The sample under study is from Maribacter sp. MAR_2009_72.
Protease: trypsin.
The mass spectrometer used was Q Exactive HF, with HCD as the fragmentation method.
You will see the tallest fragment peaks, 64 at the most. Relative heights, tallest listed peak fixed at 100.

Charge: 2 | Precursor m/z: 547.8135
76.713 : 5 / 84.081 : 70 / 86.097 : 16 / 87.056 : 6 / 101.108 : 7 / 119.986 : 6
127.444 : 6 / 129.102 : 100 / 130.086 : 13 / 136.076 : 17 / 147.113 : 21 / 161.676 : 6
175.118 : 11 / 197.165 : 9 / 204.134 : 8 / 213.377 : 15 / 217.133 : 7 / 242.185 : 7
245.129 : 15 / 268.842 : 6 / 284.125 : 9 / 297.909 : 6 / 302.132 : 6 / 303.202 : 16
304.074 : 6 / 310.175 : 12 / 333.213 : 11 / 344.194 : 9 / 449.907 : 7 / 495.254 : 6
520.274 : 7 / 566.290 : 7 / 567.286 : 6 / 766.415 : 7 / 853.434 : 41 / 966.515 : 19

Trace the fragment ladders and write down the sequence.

The precursor has m/z 547.8135 and charge 2+, which gives a neutral mass of 1093.612 Da.

Stepping through the y ions from the C-terminus, beginning from water plus a proton (19.018):
y1 147.113: +128.095 = K
y2 310.175: +163.062 = Y
y4 495.254: +185.079 = a gap that could be A + N, or G + Q
y5 566.290: +71.036 = A
y7 766.415: +200.125 = a gap that could be L/I + S, or T + V
y8 853.434: +87.019 = S
y9 966.515: +113.081 = L/I
Spacing between the final y ion and MH+: 128.10 = K

Combined: KLS{200.125}A{185.079}YK. These steps give only the mass of each gap. L is written for L/I.

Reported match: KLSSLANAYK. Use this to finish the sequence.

SL weighs 200.116, for the gap of 200.125.
NA weighs 185.080, for the gap of 185.079.
Its calculated mass is 1093.613 Da, and the precursor gives 1093.612.

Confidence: 99%
Ions assigned:
y1-H2O: 129.102
imm(K-NH3): 84.081
y8: 853.434
y1: 147.113
y9: 966.515
imm(Y): 136.076
imm(L/I): 86.097
y1-NH3: 130.086
y2: 310.175
y5: 566.290
a1: 101.108
y7: 766.415
b2: 242.185
y4: 495.254
imm(N): 87.056